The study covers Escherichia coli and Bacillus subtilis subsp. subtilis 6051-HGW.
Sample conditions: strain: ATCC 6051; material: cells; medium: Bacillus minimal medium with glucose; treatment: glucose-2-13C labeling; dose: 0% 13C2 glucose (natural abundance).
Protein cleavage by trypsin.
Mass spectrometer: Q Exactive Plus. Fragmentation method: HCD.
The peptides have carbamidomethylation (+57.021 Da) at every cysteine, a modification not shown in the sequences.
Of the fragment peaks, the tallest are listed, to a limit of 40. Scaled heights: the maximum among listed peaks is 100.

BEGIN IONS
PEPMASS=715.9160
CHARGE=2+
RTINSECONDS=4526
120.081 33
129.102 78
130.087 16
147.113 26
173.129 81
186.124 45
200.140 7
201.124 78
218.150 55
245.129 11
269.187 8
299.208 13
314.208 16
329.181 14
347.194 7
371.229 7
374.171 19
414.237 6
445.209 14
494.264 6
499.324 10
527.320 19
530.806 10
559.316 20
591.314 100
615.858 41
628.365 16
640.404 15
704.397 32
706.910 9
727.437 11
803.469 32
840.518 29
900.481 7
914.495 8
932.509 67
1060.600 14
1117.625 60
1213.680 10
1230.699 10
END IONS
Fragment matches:
  147.113 y1
  218.150 y2
  347.194 y3
  494.264 y4
  591.314 y5
  704.397 y6
  803.469 y7
  932.509 y8
  1060.600 y9
  530.806 y9^2+
  1117.625 y10
  559.316 y10^2+
  1230.699 y11
  615.858 y11^2+
  201.124 b2
  314.208 b3
  371.229 b4
  499.324 b5
  628.365 b6
  727.437 b7
  840.518 b8
  1213.680 b11
  129.102 y1-18
  130.087 y1-17
  200.140 y2-18
  329.181 y3-18
  914.495 y8-18
  173.129 a2
  706.910 parent-18^2+
  186.124 int. GK
  245.129 int. PF
  299.208 int. IGK
  374.171 int. PFE
  414.237 int. GKEV
  445.209 int. PFEA
  120.081 F immonium
Best hit: SLIGKEVLPFEAK
Posterior probability: 0.99
Modified residues: none; Matched intensity: 95%; Backbone bonds with an ion: 11 of 12; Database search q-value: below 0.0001; Protein: Alkyl hydroperoxide reductase C (ahpC, P80239); Taxon: Bacillus subtilis; Precursor neutral mass: 1429.817 Da